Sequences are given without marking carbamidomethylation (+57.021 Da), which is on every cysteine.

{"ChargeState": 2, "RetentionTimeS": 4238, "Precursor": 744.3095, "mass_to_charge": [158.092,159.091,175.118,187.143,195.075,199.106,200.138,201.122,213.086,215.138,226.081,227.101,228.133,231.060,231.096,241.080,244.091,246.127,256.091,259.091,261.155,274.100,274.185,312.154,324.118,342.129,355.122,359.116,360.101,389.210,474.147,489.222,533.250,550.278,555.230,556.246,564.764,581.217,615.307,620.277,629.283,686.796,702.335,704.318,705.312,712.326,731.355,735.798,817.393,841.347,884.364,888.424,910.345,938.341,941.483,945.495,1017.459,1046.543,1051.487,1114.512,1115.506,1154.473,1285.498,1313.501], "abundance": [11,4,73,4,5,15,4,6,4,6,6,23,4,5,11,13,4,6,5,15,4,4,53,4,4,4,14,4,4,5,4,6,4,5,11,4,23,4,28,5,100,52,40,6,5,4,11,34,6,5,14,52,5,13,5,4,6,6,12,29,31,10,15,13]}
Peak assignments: 158.09 -> y1-NH3 | 159.09 -> imm(W) | 175.12 -> y1 | 199.11 -> int(PE-CO) | 213.09 -> int(DP) | 227.10 -> int(PE) | 231.10 -> a2 | 241.08 -> b2-H2O | 259.09 -> b2 | 274.19 -> y2 | 324.12 -> int(EDP-H2O) | 342.13 -> int(EDP) | 389.21 -> y3 | 615.31 -> y5 | 702.34 -> y6 | 735.80 -> p-NH3^2 | 888.42 -> y7 | 1017.46 -> y8 | 1114.51 -> y9 | 1115.51 -> y9 M+1 | 1313.50 -> b11
Likeliest peptide: EEDPEWSPEDVR
How sure: 90%
Alternatives: -
PTMs: none
Error: -11.3 ppm
Cleavages seen: 9 of 11
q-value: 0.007
Residues whose order the peaks leave open: P8-E9

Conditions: The peptides result from digestion with trypsin. Mass spectrometer used: Q Exactive.